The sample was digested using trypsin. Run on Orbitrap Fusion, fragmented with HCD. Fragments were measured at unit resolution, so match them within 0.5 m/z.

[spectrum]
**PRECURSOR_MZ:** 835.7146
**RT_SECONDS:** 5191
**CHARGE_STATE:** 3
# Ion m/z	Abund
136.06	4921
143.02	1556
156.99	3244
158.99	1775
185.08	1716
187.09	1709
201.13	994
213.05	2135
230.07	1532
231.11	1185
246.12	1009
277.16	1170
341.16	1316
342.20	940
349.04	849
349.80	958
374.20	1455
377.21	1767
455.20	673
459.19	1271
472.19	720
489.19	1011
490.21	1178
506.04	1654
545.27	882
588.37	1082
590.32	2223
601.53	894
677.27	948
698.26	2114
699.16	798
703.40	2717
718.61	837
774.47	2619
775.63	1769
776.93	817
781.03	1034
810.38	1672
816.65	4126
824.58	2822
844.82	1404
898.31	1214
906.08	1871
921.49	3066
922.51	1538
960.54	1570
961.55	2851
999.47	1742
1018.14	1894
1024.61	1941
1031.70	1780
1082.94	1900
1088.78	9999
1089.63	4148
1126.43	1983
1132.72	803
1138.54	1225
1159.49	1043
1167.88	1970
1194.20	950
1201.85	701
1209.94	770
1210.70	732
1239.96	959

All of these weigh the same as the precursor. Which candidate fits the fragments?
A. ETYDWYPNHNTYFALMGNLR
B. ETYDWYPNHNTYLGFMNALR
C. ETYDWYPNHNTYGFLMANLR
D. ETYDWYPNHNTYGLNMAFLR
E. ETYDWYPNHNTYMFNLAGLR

A (ETYDWYPNHNTYFALMGNLR).

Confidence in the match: 0.99
Peaks accounted for: 459.19: y4, 590.32: y5 +M, 703.40: y6 +L, 774.47: y7 +A, 921.49: y8 +F, 824.58: y14^2+, 906.08: y15^2+ +Y, 999.47: y16^2+ +W, 156.99: y1-H2O, 213.05: b2-H2O, 677.27: b5-H2O, 136.06: immonium Y, 158.99: immonium W, 922.51: y8 M+1